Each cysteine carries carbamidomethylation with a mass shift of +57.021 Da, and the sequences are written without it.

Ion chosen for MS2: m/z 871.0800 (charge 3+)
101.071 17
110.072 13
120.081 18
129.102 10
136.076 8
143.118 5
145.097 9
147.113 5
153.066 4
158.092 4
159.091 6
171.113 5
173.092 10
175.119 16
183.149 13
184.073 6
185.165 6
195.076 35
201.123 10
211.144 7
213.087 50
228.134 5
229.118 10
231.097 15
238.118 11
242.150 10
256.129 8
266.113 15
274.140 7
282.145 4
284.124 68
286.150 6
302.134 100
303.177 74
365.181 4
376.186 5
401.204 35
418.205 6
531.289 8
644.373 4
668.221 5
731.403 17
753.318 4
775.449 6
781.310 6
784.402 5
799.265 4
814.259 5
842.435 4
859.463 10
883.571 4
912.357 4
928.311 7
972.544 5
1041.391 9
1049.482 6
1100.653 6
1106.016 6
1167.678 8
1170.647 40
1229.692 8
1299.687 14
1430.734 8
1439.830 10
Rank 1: (ac)-STAVINADDDHMEPTLQSILDQR (0.99)
Formula: C108H175N31O42S; Calculated mass: 2610.2232 Da; Error: -1.9 ppm; Intensity explained: 71%; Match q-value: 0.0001; Source protein: ATPase get3 (get3, Q870U4); Location: 2-24; Protein's organism: Neurospora crassa; Precursor neutral mass: 2610.218 Da; Order not fixed by the main ion series: S1-T2, N6-D10, P14-T15
Fragment assignments:
y(1)	175.119
y(2)	303.177
y(3)	418.205
y(4)	531.289
y(5)	644.373
y(6)	731.403
y(7)	859.463
y(8)	972.544
y(10)	1170.647
y(11)	1299.687
y(12)	1430.734
y(13)++	784.402
y(18)++	1049.482
y(19)++	1106.016
b(2)	231.097
b(3)	302.134
b(4)	401.204
y(1)-NH3	158.092
y(2)-NH3	286.150
y(7)-NH3	842.435
b(2)-H2O	213.087
b(3)-H2O	284.124
a(3)	274.140
internal AV-CO	143.118
internal TA-CO	145.097
internal AV	171.113
internal TA	173.092
internal SI	201.123
internal IN	228.134
internal LD	229.118
internal LQ	242.150
Imm-Q	101.071
Imm-H	110.072

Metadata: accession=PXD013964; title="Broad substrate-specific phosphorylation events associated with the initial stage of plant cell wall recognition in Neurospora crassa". The analysed material came from Neurospora crassa. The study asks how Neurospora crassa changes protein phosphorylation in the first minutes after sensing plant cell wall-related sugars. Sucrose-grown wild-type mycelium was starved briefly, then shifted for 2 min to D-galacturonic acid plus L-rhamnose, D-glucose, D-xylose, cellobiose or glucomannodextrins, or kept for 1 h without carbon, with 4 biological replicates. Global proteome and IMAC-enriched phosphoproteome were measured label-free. Experimental condition: strain: FGSC 2489; genotype: wild type; medium: Vogel's salts, pre-grown on 2% sucrose; treatment: glucomannodextrins; dose: 2 mM; time: 2 minute. The digesting enzyme was trypsin. The instrument used was Q Exactive.